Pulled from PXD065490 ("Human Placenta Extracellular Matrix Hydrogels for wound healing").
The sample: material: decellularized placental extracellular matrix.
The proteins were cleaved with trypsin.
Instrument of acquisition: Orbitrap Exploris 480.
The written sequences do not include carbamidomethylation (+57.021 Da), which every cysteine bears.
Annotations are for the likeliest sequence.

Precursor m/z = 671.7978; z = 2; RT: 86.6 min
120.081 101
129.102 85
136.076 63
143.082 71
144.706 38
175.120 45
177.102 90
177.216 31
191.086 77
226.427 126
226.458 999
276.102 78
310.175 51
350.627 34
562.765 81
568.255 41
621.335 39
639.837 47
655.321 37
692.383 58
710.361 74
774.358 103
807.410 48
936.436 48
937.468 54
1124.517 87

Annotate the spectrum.
175.120 (y1), 621.335 (y5), 692.383 (y6), 807.410 (y7), 936.436 (y8), 1124.517 (y10), 562.765 (y10(2+)), 276.102 (b3), 191.086 (a2), 120.081 (imm F)

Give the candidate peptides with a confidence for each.
1. SMGMEDAFNKGR: 99%

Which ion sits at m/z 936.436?
The ion observed at m/z 936.436 is y8. It represents the last 8 residues (EDAFNKGR), charge 1+.

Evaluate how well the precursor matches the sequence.
Theoretical m/z 671.7976; mass error +0.4 ppm.